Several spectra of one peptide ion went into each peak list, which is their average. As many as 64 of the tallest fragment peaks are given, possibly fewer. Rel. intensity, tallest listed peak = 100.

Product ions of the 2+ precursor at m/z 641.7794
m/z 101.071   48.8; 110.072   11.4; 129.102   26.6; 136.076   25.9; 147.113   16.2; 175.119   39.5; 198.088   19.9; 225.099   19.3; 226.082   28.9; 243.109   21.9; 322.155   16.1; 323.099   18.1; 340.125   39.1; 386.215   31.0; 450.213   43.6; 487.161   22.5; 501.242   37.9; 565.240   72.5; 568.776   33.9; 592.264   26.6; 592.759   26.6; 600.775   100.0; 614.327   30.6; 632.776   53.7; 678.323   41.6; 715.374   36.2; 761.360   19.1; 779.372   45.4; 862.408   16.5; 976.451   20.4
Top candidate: QNNM[Oxidation]TLDQM[Oxidation]R - 0.99
Modified residues: oxidation on M4 and oxidation on M9 | Theoretical neutral mass: 1281.5442 Da | Matched intensity: 69% | Cleavages seen: 7 of 9 | Protein: Chaperone SurA (surA, P0ABZ6) | Protein positions: 106-115 | Species: Escherichia coli | Stretches of unproven order: Q1-N2, N3-M4
Matched peaks:
- 101.071: a1+
- 175.119: y1+
- 225.099: b2-H2O+
- 226.082: b2-NH3+
- 243.109: b2+
- 322.155: y2+
- 340.125: b3-NH3+
- 386.215: y3-CH4SO+
- 450.213: y3+
- 487.161: b4-NH3+
- 501.242: y4-CH4SO+
- 565.240: y4+
- 614.327: y5-CH4SO+
- 632.776: precursor-H2O++
- 678.323: y5+
- 715.374: y6-CH4SO+
- 761.360: y6-H2O+
- 779.372: y6+
- 862.408: y7-CH4SO+
- 976.451: y8-CH4SO+

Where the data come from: The origin of the sample is Escherichia coli. Dissociation method: HCD.